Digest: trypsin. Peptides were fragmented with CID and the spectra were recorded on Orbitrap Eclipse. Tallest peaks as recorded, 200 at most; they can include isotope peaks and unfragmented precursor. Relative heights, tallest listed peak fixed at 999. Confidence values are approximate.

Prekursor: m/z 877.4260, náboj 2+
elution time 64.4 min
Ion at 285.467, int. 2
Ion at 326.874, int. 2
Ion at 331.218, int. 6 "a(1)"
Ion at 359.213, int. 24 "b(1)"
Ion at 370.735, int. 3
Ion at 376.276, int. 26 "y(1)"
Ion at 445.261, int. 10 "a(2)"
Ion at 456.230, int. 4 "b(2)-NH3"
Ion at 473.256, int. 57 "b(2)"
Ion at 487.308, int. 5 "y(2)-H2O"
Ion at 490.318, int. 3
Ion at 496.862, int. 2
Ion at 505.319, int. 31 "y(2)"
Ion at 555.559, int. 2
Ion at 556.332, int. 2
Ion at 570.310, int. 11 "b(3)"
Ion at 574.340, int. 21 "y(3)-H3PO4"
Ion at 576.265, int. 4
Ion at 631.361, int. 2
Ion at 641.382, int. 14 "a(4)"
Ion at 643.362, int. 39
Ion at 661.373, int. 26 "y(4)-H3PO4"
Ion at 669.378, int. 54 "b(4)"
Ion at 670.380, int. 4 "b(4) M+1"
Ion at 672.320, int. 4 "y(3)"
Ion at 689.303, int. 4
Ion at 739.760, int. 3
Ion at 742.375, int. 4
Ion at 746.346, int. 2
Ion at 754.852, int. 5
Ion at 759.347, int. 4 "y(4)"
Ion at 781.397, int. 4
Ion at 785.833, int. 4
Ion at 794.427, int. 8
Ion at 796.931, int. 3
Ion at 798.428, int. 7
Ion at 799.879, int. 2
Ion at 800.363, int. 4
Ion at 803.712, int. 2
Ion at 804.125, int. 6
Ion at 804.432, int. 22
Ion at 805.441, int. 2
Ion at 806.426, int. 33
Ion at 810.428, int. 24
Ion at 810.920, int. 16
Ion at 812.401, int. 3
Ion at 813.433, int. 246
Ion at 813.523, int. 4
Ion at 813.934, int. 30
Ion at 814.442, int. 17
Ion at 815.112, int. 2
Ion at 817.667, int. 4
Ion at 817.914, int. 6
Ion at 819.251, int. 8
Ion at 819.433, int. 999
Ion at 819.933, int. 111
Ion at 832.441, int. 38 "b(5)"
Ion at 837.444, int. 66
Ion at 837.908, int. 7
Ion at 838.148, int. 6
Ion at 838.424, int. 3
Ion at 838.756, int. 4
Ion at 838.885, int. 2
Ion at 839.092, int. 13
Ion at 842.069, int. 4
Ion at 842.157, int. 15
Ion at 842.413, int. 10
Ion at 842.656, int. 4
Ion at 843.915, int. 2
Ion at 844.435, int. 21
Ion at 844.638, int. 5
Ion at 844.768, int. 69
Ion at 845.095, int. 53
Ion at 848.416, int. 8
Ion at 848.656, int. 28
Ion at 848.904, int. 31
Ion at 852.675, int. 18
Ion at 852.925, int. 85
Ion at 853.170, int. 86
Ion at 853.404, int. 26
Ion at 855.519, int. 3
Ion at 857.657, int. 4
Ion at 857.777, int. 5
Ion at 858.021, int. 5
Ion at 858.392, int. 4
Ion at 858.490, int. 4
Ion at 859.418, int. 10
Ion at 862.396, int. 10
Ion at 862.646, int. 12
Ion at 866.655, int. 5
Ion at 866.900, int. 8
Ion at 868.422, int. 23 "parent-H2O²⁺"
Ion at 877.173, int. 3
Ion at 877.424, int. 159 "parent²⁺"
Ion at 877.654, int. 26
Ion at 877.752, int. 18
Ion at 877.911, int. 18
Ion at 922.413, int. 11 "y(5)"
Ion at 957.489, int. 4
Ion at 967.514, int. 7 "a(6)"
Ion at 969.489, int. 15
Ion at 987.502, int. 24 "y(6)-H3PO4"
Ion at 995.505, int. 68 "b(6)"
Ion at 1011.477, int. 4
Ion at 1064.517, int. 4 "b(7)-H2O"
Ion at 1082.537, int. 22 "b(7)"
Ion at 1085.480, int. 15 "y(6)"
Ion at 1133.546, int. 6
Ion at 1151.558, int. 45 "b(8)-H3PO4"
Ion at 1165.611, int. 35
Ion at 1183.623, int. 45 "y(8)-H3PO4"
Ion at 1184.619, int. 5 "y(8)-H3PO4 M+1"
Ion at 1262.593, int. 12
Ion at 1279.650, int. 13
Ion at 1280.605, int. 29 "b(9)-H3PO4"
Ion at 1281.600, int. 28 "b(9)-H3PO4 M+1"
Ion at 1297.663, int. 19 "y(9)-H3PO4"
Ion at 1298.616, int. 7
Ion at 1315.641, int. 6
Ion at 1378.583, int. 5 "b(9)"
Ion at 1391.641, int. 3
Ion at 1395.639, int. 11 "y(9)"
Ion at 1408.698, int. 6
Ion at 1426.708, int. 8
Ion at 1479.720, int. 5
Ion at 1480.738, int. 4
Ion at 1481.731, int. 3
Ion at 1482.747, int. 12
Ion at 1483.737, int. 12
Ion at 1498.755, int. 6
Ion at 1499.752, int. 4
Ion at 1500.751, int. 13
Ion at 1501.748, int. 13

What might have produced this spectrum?
[TMT6plex]-ENPVYYSS[Phospho]EK[TMT6plex]
Confidence: 98%

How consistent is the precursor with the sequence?
Calculated m/z 877.4261 implies an error of -0.2 ppm.

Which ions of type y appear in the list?
y1, y2, y3, y4, y5, y6 and y9.

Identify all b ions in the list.
b1, b2, b3, b4, b5, b6, b7 and b9.